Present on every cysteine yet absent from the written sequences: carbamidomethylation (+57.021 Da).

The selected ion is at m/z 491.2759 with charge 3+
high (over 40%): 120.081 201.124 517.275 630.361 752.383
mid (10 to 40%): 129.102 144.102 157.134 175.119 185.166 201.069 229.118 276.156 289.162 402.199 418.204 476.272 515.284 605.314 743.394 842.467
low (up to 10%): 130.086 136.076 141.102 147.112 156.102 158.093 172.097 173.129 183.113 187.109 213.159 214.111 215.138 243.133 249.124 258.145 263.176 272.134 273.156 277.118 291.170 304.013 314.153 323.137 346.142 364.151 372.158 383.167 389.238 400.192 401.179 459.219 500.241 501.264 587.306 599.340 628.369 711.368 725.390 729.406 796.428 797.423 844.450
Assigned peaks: 175.119 = y(1), 289.162 = y(2), 418.204 = y(3), 517.275 = y(4), 630.361 = y(5), 844.450 = y(7), 273.156 = b(3), 402.199 = b(4), 515.284 = b(5), 258.145 = b(5)^2, 628.369 = b(6), 743.394 = b(7), 842.467 = b(8), 158.093 = y(1)-17, 272.134 = y(2)-17, 400.192 = y(3)-18, 401.179 = y(3)-17, 500.241 = y(4)-17, 725.390 = b(7)-18
Ranked matches:
  SGKEILDVLVENR, 0.99
Elemental formula: C63H110N18O22; Precursor mass error: +1.1 ppm; Backbone bonds with an ion: 10 of 12; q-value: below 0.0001; Protein: Aspartyl/glutamyl-tRNA(Asn/Gln) amidotransferase subunit B (HCBAA847_1920, A0AAI8MP35); Location: 248-260; Order taken from the database: S1-K3

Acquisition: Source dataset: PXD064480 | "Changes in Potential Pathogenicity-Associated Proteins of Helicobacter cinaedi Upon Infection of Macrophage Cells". Sampled organism(s): Helicobacter cinaedi CCUG 18818 = ATCC BAA-847. The sample: strain: ATCC BAA-847. The proteins had been digested by trypsin. The mass spectrometer was Q Exactive HF.